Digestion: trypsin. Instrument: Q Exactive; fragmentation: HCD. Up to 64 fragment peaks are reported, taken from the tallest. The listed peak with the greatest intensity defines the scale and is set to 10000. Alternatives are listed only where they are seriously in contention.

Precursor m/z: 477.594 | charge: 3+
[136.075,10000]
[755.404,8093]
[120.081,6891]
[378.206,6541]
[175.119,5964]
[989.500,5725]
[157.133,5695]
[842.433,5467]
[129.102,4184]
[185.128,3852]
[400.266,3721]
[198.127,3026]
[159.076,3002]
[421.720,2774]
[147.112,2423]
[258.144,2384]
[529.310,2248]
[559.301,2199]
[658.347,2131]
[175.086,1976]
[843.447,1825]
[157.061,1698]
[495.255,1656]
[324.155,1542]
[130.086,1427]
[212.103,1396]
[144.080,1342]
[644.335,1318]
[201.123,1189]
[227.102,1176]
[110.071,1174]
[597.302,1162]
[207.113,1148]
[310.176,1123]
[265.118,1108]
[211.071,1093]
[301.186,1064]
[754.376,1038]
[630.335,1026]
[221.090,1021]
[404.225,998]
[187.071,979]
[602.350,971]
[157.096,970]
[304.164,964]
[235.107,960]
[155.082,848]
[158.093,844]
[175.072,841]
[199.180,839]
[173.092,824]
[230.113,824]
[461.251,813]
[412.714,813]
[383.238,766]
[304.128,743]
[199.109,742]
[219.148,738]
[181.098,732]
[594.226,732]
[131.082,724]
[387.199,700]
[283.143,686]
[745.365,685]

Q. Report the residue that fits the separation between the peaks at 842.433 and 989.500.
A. gap=147.067; residue=phenylalanine (F); residue mass=147.068

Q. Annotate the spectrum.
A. imm. F at 120.08, int(GV-CO) at 129.10, int(TG-CO) at 131.08, int(AT-H2O) at 155.08, int(GV) at 157.10, a2 at 157.13, y1-NH3 at 158.09, int(TG) at 159.08, int(AT) at 173.09, y1 at 175.12, b2 at 185.13, int(PE-CO) at 199.11, int(FS-CO) at 207.11, int(ATG-H2O) at 212.10, int(PE) at 227.10, int(ATG) at 230.11, int(FS) at 235.11, int(TGV) at 258.14, int(GVF) at 304.16, y6 2+ at 378.21, y3-NH3 at 383.24, y3 at 400.27, y7-H2O 2+ at 412.71, y7 2+ at 421.72, y8 2+ at 495.26, y4 at 529.31, y5 at 658.35, y6 at 755.40, y7 at 842.43, y8 at 989.50

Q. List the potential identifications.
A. IATGVFSPEEPKR
Assignment confidence: 0.99

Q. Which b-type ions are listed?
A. b2.

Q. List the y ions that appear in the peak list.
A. y1, y3, y4, y5, y6, y7 and y8.

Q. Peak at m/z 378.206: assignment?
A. m/z 378.206: y6 2+, the last 6 residues (PEEPKR), charge 2+.

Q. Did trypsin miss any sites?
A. The sequence shows 1: after K12.